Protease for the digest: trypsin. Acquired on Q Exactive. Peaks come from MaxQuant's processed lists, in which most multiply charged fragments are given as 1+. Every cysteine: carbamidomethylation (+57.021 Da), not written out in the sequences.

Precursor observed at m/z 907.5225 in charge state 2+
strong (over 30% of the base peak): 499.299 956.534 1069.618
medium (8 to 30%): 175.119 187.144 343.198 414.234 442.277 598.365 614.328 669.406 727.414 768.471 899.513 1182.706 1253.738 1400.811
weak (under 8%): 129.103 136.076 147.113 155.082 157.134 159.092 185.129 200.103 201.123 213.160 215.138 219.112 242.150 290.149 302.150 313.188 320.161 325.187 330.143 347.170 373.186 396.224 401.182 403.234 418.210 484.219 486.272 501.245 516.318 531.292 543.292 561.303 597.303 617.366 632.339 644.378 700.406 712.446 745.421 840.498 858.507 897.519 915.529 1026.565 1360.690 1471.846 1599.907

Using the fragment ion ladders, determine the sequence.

The precursor ion (m/z 907.5225, charge 2+) has a neutral mass of 1813.030 Da.

Beginning at water plus a proton (19.018), read the y ions from the C-terminus:
y1 175.119: +156.101 = R
y ion 442.277: +267.158 = a stretch that the mass alone does not identify
y ion 499.299: +57.022 = G
y ion 598.365: +99.066 = V
y ion 669.406: +71.041 = A
y ion 768.471: +99.065 = V
y ion 899.513: +131.042 = M
y ion 956.534: +57.021 = G
y ion 1069.618: +113.084 = L/I
y ion 1182.706: +113.088 = L/I
y ion 1253.738: +71.032 = A
y ion 1400.811: +147.073 = F
y ion 1471.846: +71.035 = A
y ion 1599.907: +128.061 = Q
Last y ion to MH+: 214.13 = a mass that would fit L/I + T

b-ion ladder, read starting at the N-terminus, from a single proton (1.007):
b2 215.138: +214.131 = a mass that would fit L/I + T
b3 343.198: +128.060 = Q
b4 414.234: +71.036 = A
b5 561.303: +147.069 = F
b6 632.339: +71.036 = A
b7 745.421: +113.082 = L/I
b8 858.507: +113.086 = L/I
b9 915.529: +57.022 = G

Putting the steps together: [214.131 Da]QAFALLGMVAVG[267.158 Da]R. This is not a full sequence. L = Leu or Ile.

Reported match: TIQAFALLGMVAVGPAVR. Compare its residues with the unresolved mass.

The gap of 214.131 is TI, calculated 214.132.
The gap of 267.158 is PAV, calculated 267.158.
Total: 1813.028 Da calculated, 1813.030 Da from the precursor.

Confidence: almost certain, 99%
Annotated peaks: 956.534: y10 | 1069.618: y11 | 499.299: y5 | 1253.738: y13 | 1182.706: y12 | 669.406: y7 | 598.365: y6 | 768.471: y8 | 442.277: y4 | 899.513: y9 | 614.328: b6-18 | 727.414: b7-18 | 414.234: b4 | 1400.811: y14 | 187.144: a2 | 343.198: b3 | 175.119: y1 | 745.421: b7 | 632.339: b6 | 200.103: int. QA | 1471.846: y15 | 915.529: b9 | 215.138: b2 | 543.292: b5-18 | 840.498: b8-18 | 290.149: int. AFA | 347.170: int. QAF | 242.150: int. IQ | 897.519: b9-18 | 396.224: b4-18 | 858.507: b8 | 185.129: int. AL | 403.234: int. AFAL | 325.187: b3-18 | 313.188: int. IQA | 561.303: b5 | 157.134: int. AL-28 | 1599.907: y16 | 219.112: int. AF | 155.082: int. GP | 418.210: int. QAFA